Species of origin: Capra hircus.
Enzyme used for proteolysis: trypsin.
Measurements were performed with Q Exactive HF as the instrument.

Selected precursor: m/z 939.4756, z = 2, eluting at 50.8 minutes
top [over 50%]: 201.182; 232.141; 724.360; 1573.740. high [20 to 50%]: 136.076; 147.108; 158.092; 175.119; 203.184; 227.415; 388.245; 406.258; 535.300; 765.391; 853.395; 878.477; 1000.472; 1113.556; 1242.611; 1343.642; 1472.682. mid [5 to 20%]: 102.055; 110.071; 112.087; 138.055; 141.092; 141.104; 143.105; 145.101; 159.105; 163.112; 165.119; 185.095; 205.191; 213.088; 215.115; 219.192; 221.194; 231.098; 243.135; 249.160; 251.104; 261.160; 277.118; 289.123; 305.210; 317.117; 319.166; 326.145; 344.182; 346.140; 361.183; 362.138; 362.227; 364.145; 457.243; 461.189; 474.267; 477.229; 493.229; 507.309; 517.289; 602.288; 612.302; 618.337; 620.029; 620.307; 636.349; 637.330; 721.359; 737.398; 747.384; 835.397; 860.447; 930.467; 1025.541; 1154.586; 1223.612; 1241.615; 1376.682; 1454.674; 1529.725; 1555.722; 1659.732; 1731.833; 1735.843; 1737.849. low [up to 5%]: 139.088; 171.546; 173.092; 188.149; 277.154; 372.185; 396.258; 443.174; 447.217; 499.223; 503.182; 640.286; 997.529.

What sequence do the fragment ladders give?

Precursor neutral mass is 1876.937 Da (m/z 939.4756, charge state 2+).

The y-ion series, read from the C-terminus, with a start of 19.018 (water plus a proton):
y1 175.119: +156.101 = R
y2 232.141: +57.022 = G
y3 361.183: +129.042 = E
y4 474.267: +113.084 = L/I
y5 637.330: +163.063 = Y
y6 724.360: +87.030 = S
y7 853.395: +129.035 = E
y8 1000.472: +147.077 = F
y9 1113.556: +113.084 = L/I
y10 1242.611: +129.055 = E
y11 1343.642: +101.031 = T
y12 1472.682: +129.040 = E
The last y ion falls 405.26 short of MH+, which corresponds to T with the terminal +304.21

b ladder (N-terminus first), start = proton (1.007):
b1 406.258: +405.251 = T with the terminal +304.21
b2 535.300: +129.042 = E
b3 636.349: +101.049 = T
b4 765.391: +129.042 = E
b5 878.477: +113.086 = L/I
b6 1025.541: +147.064 = F
b7 1154.586: +129.045 = E
b8 1241.615: +87.029 = S

The peptide assignment is [iTRAQ8plex]-TETELFESYIEGR, for which the calculated mass is 1876.936 Da. The mass differences alone cannot distinguish L from I.

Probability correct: 99%
Annotation: imm(E) 102.06; imm(R-NH3) 112.09; imm(Y) 136.08; y1-NH3 158.09; y1 175.12; int(ET-H2O) 213.09; y2-NH3 215.12; int(ET) 231.10; y2 232.14; int(EL) 243.14; int(YI-CO) 249.16; int(SY) 251.10; int(LF) 261.16; int(FE) 277.12; int(YI) 277.15; cleaved tag 305.21; int(TEL) 344.18; y3 361.18; b1 406.26; y4-NH3 457.24; y4 474.27; int(ESYI) 493.23; a2 507.31; b2-H2O 517.29; b2 535.30; b3-H2O 618.34; y5-NH3 620.31; b3 636.35; y5 637.33; y6 724.36; a4 737.40; b4-H2O 747.38; b4 765.39; y7-H2O 835.40; y7 853.40; b5 878.48; parent-H2O^2 930.47; y8 1000.47; b6 1025.54; y9 1113.56; b7 1154.59; b8-H2O 1223.61; b8 1241.62; y10 1242.61; y11 1343.64; y12-H2O 1454.67; y12 1472.68